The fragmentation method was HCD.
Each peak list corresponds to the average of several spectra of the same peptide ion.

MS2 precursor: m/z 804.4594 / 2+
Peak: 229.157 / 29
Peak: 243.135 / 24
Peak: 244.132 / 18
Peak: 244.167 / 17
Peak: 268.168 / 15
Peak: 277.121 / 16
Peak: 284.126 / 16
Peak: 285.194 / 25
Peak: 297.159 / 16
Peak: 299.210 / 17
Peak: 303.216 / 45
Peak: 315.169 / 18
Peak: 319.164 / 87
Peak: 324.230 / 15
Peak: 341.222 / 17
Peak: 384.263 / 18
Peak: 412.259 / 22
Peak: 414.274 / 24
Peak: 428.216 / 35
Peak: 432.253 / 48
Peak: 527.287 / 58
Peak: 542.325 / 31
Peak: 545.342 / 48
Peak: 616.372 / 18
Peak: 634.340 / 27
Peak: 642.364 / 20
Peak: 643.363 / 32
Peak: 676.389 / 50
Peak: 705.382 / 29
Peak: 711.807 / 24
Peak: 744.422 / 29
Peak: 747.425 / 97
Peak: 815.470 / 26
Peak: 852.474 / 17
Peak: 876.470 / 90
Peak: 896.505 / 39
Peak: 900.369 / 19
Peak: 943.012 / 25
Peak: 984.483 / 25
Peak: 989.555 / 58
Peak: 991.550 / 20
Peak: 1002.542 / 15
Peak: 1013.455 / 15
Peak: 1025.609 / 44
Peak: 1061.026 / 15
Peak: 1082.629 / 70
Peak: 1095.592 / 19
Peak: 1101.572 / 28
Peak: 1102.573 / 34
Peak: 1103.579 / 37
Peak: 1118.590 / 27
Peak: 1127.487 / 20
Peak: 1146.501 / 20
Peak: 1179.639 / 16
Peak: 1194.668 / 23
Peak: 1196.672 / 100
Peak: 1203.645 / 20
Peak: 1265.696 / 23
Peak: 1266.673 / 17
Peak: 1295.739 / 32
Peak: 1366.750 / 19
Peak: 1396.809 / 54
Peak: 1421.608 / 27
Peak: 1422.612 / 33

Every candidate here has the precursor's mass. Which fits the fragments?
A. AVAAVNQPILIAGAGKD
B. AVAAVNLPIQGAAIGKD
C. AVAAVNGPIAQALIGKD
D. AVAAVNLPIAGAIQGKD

C, that is, AVAAVNGPIAQALIGKD.

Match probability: 0.99
Ions assigned: y(3) = 319.164 | y(4) = 432.253 | y(6) = 616.372 | y(8) = 815.470 | y(10) = 1025.609 | y(11) = 1082.629 | y(12) = 1196.672 | y(13) = 1295.739 | b(5) = 412.259 | y(2)-H2O = 244.132 | y(12)-NH3 = 1179.639 | a(5) = 384.263 | int(GPI) = 268.168 | int(IGK) = 299.210 | int(VAAV) = 341.222